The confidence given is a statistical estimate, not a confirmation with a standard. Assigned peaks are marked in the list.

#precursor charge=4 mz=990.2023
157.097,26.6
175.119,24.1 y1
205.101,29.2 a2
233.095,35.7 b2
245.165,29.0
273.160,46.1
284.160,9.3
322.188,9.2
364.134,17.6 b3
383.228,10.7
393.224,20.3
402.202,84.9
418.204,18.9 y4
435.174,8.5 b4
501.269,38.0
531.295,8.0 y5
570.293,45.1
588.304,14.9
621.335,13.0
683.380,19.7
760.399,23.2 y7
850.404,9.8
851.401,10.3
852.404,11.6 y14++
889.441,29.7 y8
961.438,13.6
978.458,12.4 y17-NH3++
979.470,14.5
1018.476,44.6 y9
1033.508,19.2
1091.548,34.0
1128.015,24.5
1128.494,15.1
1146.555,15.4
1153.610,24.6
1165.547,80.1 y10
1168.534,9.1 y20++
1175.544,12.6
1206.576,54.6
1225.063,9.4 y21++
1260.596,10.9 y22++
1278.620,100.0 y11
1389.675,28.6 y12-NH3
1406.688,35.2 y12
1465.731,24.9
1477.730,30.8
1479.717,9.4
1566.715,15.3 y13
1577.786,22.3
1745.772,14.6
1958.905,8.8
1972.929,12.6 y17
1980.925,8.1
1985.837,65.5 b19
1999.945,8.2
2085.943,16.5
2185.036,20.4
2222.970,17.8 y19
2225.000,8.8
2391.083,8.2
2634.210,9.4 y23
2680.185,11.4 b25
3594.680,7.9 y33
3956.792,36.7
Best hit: TMMAC[Carbamidomethyl]GGSIQTSVNALIPDVLGHC[Carbamidomethyl]QLFEETQIGGER with a calcium ion in place of two protons (+37.947 Da) (unlocalised) [90%]

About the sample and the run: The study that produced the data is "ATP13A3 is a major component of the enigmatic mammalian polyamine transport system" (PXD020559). The biological source of the sample is Cricetulus griseus. Conditions of this sample: strain: CHO cells; material: cells; extract: membrane fraction. Enzyme used for proteolysis: trypsin. Measured on Q Exactive HF. The peak lists were processed by MaxQuant, which moves fragments of known charge to their 1+ m/z.